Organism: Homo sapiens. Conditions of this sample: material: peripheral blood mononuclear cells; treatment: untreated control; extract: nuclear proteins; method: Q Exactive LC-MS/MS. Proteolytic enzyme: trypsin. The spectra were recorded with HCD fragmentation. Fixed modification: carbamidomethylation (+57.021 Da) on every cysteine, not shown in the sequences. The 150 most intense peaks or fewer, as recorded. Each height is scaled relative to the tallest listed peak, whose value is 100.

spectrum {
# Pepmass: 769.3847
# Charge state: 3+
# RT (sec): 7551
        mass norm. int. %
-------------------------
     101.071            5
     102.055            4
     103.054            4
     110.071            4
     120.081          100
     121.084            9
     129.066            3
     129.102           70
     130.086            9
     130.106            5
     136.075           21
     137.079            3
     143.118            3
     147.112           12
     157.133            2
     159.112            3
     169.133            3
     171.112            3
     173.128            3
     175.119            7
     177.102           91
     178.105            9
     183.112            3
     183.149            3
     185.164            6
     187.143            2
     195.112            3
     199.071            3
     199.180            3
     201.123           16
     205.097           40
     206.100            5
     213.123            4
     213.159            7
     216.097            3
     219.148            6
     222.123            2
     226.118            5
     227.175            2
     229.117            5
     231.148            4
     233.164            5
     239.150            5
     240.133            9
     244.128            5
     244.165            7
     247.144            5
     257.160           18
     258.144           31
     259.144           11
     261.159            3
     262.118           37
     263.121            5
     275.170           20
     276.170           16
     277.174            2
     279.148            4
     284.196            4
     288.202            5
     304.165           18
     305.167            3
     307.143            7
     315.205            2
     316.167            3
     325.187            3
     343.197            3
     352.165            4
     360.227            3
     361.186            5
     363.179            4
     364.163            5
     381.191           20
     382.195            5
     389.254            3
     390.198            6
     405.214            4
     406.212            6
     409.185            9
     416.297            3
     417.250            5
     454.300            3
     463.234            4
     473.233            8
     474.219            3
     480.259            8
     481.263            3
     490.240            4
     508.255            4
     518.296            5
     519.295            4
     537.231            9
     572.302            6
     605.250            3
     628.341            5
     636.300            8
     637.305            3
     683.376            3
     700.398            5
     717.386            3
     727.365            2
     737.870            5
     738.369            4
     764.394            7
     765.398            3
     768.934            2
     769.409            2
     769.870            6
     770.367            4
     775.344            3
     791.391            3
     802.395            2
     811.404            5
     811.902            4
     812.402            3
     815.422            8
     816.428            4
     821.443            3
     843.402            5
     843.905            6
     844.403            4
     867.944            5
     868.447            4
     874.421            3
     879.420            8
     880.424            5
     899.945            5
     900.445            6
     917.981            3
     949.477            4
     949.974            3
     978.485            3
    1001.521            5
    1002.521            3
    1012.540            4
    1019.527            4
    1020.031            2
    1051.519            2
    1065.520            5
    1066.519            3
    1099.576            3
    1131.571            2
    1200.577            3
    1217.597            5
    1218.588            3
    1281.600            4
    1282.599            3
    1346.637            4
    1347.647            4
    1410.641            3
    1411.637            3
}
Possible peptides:
1) GFGFVLFKESESVDKVM[Oxidation]DQK - confident, 99%
Calculated monoisotopic mass: 2305.1300 Da; Mass error: +1.0 ppm; From protein: Heterogeneous nuclear ribonucleoprotein D0 (HNRNPD, Q14103); Location: 139-158; Taxon: Homo sapiens; Precursor neutral mass: 2305.132 Da
Peak identities: {"147.112": "y1+", "275.170": "y2+", "390.198": "y3+", "537.231": "y4+", "636.300": "y5+", "764.394": "y6+", "879.420": "y7+", "978.485": "y8+", "1065.520": "y9+", "1281.600": "y11+", "1410.641": "y12+", "843.402": "y14++", "899.945": "y15++", "949.477": "y16++", "1051.519": "y18++", "205.097": "b2+", "262.118": "b3+", "409.185": "b4+", "508.255": "b5+", "129.102": "y1-H2O+", "130.086": "y1-NH3+", "257.160": "y2-H2O+", "258.144": "y2-NH3+", "473.233": "y4-CH4SO+", "572.302": "y5-CH4SO+", "700.398": "y6-CH4SO+", "815.422": "y7-CH4SO+", "1001.521": "y9-CH4SO+", "1217.597": "y11-CH4SO+", "1346.637": "y12-CH4SO+", "811.404": "y14-CH4SO++", "867.944": "y15-CH4SO++", "1019.527": "y18-CH4SO++", "490.240": "b5-H2O+", "177.102": "a2+", "381.191": "a4+", "480.259": "a5+", "185.164": "int. VL-CO", "213.159": "int. VL", "219.148": "int. FV-CO", "233.164": "int. LF-CO", "244.128": "int. DK", "247.144": "int. FV", "261.159": "int. LF", "276.170": "int. FK", "304.165": "int. GFV", "343.197": "int. VDK", "352.165": "int. FGF", "360.227": "int. FVL", "389.254": "int. LFK", "405.214": "int. FKE", "417.250": "int. GFVL", "474.219": "int. KESE", "518.296": "int. LFKE", "101.071": "Imm-Q", "102.055": "Imm-E", "120.081": "Imm-F", "121.084": "Imm-F 13C", "130.106": "y1-H2O+ 13C", "178.105": "a2+ 13C", "206.100": "b2+ 13C", "259.144": "y2-NH3+ 13C", "263.121": "b3+ 13C", "277.174": "int. FK 13C", "305.167": "int. GFV 13C", "382.195": "a4+ 13C", "481.263": "a5+ 13C", "637.305": "y5+ 13C", "765.398": "y6+ 13C", "811.902": "y14-CH4SO++ 13C", "812.402": "y14-CH4SO++ 13C2", "816.428": "y7-CH4SO+ 13C", "843.905": "y14++ 13C", "844.403": "y14++ 13C2", "868.447": "y15-CH4SO++ 13C", "880.424": "y7+ 13C", "900.445": "y15++ 13C", "949.974": "y16++ 13C", "1002.521": "y9-CH4SO+ 13C", "1020.031": "y18-CH4SO++ 13C", "1066.519": "y9+ 13C", "1282.599": "y11+ 13C", "1347.647": "y12-CH4SO+ 13C", "1411.637": "y12+ 13C"}